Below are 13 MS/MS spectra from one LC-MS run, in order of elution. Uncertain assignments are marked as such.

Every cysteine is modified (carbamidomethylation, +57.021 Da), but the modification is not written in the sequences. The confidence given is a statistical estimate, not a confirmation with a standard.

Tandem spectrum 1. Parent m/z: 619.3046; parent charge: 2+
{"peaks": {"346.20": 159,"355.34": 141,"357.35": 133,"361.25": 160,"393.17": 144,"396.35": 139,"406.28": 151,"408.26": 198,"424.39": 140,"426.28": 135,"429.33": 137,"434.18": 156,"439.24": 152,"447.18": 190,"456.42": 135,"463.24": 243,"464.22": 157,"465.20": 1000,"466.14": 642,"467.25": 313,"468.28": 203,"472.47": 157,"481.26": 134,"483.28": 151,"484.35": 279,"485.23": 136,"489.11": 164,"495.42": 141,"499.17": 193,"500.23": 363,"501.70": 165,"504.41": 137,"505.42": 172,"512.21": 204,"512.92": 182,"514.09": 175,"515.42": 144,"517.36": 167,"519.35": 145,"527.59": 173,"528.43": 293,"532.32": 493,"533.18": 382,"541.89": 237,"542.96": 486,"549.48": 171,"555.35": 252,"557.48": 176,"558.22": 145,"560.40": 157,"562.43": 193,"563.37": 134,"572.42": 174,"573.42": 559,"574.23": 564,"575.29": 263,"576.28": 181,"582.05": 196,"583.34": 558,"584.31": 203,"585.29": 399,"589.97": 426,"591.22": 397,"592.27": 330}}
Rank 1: unknown

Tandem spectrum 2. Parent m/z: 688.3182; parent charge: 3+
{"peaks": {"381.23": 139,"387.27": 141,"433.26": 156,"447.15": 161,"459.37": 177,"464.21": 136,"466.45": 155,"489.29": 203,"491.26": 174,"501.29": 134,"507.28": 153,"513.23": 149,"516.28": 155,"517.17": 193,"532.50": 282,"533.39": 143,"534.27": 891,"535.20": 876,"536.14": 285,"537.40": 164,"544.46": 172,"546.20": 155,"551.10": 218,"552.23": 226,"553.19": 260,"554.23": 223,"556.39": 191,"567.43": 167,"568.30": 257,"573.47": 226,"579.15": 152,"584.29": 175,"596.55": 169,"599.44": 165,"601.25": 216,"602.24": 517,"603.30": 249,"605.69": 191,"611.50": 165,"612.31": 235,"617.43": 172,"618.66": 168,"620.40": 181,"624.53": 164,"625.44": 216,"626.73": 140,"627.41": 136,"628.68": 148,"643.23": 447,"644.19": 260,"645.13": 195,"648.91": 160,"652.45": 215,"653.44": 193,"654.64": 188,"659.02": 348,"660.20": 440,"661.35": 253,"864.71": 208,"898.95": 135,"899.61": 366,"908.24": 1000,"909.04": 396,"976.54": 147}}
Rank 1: none found

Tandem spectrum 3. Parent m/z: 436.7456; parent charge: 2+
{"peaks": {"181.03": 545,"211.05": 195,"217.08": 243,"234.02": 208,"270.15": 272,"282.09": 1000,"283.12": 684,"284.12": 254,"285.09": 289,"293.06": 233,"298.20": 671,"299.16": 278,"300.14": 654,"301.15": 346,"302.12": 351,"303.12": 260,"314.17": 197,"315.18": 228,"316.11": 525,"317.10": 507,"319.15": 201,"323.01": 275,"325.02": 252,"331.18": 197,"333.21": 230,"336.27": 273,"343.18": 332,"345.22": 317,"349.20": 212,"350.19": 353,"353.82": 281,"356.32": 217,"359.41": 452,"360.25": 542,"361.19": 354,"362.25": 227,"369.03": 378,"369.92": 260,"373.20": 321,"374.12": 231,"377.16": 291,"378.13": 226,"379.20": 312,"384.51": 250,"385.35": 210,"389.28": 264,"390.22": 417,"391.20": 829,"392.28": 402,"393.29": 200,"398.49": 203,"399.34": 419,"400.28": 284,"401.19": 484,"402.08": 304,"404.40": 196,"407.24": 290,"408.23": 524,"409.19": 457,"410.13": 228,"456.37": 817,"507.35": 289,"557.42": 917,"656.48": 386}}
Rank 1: DTVTPLAR (fair, 75%); alternatively DTVTPIAR (speculative, 10%)
Ions assigned, taking the likeliest candidate: 359.41 (y3); 456.37 (y4); 557.42 (y5); 656.48 (y6); 217.08 (b2); 316.11 (b3); 298.20 (b3-H2O)

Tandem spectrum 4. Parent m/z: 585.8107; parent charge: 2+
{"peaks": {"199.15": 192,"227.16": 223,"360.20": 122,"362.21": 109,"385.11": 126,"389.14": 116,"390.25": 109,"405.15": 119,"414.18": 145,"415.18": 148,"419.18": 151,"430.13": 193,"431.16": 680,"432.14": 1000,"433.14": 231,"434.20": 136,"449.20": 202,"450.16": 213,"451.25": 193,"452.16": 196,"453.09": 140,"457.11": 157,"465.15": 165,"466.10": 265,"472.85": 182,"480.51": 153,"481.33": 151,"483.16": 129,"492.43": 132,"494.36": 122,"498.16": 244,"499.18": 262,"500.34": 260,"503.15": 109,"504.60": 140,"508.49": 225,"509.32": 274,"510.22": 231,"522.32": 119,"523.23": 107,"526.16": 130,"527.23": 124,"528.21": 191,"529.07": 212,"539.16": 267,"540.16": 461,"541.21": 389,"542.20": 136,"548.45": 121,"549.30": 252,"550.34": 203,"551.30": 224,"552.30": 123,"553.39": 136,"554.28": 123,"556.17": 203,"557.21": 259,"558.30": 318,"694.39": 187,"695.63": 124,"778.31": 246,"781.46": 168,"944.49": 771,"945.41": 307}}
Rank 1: IIYSQFGNTK (good, 90%)
Calculated mass: 1169.6081 Da | Backbone bonds with an ion: 4 of 9 | Residues whose order the peaks leave open: Q5-F6, G7-K10
Ions assigned: 419.18 (y4); 694.39 (y6); 781.46 (y7); 944.49 (y8); 472.85 (y8²⁺); 227.16 (b2); 199.15 (a2); 449.20 (a4); 362.21 (y3 or a3); 945.41 (y8 13C)

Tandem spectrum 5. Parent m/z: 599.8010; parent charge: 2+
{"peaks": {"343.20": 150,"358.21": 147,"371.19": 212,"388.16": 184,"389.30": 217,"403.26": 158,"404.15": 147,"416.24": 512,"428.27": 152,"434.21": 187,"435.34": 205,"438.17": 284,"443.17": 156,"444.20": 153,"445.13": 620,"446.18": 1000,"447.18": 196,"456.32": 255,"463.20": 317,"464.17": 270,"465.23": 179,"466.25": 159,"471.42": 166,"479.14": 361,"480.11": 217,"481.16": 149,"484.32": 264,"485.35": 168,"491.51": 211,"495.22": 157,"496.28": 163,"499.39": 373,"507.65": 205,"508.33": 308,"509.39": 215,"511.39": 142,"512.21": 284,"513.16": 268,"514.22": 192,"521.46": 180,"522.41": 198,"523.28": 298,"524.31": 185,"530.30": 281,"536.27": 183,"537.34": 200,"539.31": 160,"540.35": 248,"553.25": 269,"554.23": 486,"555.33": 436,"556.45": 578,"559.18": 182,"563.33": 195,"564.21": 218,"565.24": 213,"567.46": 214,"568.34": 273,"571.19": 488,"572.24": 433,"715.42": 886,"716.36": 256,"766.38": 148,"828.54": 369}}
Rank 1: SPWINANPSGR (fair, 75%)
Ions assigned: 416.24 (y4); 530.30 (y5); 715.42 (y7); 828.54 (y8); 556.45 (y10²⁺); 371.19 (b3); 484.32 (b4); 766.38 (b7-NH3); 343.20 (a3); 456.32 (a4); 716.36 (y7 13C)

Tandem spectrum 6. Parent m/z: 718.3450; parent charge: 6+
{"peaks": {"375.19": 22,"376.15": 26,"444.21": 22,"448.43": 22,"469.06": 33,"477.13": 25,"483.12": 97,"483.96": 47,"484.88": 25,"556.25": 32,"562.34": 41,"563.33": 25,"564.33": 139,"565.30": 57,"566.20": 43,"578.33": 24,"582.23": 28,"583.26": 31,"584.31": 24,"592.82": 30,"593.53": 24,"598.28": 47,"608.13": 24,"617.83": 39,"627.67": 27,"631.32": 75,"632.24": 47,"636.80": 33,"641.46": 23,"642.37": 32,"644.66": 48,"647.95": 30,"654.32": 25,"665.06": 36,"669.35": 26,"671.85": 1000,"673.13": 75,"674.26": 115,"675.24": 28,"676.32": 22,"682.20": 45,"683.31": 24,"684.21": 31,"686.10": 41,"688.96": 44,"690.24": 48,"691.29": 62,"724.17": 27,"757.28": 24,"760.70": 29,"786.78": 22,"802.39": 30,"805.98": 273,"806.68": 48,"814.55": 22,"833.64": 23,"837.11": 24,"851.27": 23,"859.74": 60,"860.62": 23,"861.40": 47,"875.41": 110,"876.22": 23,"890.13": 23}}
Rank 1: unidentified

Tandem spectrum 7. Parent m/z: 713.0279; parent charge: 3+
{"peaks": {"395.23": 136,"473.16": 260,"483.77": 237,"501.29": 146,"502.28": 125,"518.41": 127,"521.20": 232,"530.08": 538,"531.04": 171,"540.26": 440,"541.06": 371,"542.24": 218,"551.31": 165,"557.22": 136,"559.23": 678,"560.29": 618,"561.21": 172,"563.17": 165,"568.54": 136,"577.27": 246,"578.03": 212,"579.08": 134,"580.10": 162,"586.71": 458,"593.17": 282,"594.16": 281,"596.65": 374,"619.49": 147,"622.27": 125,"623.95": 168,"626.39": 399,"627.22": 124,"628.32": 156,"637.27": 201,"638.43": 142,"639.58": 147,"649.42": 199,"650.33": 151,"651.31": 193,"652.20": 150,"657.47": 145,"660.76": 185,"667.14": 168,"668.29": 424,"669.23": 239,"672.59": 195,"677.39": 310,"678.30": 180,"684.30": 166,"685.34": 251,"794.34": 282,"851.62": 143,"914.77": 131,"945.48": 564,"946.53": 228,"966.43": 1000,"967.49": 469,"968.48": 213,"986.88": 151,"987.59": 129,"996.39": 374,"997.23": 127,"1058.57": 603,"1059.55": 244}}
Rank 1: none found

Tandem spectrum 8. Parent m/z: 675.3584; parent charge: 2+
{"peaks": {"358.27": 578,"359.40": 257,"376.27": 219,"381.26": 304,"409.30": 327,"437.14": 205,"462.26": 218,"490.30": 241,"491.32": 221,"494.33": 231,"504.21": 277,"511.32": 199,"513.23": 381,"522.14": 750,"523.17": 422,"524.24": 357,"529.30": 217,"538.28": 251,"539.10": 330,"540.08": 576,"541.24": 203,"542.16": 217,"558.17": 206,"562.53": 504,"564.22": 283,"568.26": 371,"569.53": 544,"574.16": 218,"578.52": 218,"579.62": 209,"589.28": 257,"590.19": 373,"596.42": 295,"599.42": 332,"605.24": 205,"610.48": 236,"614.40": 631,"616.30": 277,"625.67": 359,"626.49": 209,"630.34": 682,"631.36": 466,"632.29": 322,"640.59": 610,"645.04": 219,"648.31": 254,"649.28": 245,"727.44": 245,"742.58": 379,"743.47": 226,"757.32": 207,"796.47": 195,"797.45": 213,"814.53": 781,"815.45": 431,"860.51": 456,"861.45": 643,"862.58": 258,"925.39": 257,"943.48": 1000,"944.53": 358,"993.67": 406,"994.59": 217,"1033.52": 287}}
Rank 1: unassigned

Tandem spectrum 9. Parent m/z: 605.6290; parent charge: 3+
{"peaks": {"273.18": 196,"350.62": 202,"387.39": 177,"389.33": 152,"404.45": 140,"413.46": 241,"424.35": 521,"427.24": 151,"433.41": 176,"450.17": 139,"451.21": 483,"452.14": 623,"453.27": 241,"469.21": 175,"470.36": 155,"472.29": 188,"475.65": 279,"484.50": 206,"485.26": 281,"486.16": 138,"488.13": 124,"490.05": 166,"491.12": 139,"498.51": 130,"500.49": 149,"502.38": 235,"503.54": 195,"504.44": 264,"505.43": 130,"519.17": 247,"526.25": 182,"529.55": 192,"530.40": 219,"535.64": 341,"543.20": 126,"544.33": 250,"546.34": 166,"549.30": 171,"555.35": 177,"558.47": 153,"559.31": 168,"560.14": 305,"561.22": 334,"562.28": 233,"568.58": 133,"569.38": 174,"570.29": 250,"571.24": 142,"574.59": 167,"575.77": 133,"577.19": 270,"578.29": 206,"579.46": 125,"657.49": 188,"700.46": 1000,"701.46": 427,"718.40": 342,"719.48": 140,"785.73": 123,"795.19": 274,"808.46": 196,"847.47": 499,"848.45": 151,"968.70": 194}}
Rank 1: none found

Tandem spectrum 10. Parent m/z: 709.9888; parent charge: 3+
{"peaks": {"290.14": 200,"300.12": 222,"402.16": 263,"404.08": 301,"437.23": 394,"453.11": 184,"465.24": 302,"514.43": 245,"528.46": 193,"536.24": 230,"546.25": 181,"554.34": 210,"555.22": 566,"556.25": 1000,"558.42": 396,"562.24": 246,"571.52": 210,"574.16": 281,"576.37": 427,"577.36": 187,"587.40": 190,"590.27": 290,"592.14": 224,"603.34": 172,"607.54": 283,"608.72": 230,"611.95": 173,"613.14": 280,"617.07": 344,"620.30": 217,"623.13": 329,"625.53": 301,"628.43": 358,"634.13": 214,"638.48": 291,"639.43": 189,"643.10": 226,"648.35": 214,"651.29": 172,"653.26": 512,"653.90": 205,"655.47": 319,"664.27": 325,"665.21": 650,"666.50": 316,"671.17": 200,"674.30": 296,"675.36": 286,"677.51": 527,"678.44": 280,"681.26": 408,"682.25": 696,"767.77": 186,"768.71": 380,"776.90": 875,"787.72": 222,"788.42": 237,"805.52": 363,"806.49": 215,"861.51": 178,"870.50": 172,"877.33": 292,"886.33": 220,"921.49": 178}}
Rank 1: unidentified

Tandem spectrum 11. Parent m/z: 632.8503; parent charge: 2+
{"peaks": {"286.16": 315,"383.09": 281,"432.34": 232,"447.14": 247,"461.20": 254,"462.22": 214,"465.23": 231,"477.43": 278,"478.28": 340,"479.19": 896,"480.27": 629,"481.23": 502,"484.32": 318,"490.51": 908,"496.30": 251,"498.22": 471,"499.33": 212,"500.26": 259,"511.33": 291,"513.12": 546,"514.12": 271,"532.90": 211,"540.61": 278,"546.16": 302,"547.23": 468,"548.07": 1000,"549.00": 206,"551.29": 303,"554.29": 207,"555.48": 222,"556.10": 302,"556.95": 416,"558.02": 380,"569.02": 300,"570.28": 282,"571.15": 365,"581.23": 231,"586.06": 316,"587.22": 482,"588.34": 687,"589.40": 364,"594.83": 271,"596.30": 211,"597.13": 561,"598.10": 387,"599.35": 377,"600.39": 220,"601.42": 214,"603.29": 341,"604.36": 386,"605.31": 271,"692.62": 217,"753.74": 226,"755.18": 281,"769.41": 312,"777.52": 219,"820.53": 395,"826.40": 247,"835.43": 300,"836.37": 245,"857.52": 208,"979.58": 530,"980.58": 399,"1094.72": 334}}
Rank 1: VADPLFAGYALK (tentative, 55%)
Ions assigned: 551.29 (y5); 769.41 (y7); 979.58 (y9); 490.51 (y9²⁺); 1094.72 (y10); 548.07 (y10²⁺); 286.16 (b3); 383.09 (b4); 496.30 (b5); 478.28 (b5-H2O); 980.58 (y9 13C)

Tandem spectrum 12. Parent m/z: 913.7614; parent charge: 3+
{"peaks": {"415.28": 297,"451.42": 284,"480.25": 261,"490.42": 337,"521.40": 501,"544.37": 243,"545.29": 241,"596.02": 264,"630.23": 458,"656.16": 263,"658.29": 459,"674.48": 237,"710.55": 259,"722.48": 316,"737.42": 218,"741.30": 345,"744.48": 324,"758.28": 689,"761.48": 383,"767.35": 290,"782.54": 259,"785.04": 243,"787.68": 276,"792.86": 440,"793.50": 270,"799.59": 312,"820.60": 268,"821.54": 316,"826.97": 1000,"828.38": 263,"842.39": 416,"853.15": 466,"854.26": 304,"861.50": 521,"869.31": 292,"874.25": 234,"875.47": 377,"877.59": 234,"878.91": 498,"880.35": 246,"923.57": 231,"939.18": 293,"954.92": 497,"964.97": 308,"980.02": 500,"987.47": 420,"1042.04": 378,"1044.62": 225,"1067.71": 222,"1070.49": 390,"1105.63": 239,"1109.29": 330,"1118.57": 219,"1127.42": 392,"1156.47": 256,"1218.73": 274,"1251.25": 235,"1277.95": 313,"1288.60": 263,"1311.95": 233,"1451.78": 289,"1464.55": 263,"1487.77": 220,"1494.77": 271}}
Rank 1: no reliable match

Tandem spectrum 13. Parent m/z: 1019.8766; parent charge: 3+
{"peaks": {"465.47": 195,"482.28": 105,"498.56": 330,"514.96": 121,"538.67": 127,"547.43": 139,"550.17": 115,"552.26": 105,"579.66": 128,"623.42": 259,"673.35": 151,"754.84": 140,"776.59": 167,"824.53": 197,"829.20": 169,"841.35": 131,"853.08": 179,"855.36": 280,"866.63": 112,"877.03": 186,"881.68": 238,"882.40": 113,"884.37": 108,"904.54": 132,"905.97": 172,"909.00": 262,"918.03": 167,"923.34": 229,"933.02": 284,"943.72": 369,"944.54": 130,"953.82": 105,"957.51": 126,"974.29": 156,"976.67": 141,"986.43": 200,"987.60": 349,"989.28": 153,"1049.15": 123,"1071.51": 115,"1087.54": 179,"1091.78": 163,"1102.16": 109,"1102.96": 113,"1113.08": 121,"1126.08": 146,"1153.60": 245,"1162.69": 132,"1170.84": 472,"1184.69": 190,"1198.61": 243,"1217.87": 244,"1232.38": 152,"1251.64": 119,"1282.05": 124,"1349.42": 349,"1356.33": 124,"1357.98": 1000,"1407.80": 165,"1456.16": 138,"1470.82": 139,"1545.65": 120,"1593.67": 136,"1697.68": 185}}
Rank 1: unidentified

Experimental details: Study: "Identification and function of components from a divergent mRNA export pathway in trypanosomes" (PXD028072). Sampled organism(s): Trypanosoma cruzi Dm28c. The study looks for protein interactors of the mRNA export factors TcSub2 and TceIF4AIII in Trypanosoma cruzi, to find new parts of the trypanosome mRNA maturation and export machinery. Each bait purification is paired with a wild-type control purification. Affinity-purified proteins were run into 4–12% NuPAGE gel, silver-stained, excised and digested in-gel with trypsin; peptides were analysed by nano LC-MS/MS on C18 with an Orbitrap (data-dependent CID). Recorded for this sample: strain: Dm28c; genotype: wild type. The enzyme used for digestion was trypsin. Acquired on LTQ Orbitrap XL ETD. Fragment m/z values are accurate only to about 0.5.